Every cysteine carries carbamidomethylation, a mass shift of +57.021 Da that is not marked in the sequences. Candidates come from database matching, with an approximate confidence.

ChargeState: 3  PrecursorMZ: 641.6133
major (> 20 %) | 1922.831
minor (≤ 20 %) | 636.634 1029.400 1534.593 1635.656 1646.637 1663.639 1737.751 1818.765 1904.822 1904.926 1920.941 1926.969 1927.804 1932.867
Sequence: NATNVEQSFMTMAAEIK with a calcium ion in place of two protons (+37.947 Da) (unlocalised)
Match probability: 0.40
Could also be: something unlisted (prob. 0.60)
Annotation: 1737.751 = y15, 1029.400 = b9, 1534.593 = b14, 1663.639 = b15, 1646.637 = b15-17, 1635.656 = a15, 1922.831 = parent

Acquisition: Sample: Homo sapiens. The study asks how hypoxia promotes glycolysis beyond HIF-1-driven transcription of glycolytic enzymes. Rate-limiting glycolytic enzymes were immunoprecipitated from Caco-2 intestinal epithelial cells kept in normoxia or hypoxia (1% O2), and their interactomes were analysed by mass spectrometry. Digestion was done with trypsin. The peptides were measured on Q Exactive. Multiply charged fragments may be listed at their singly charged m/z, since the data were charge-deconvoluted.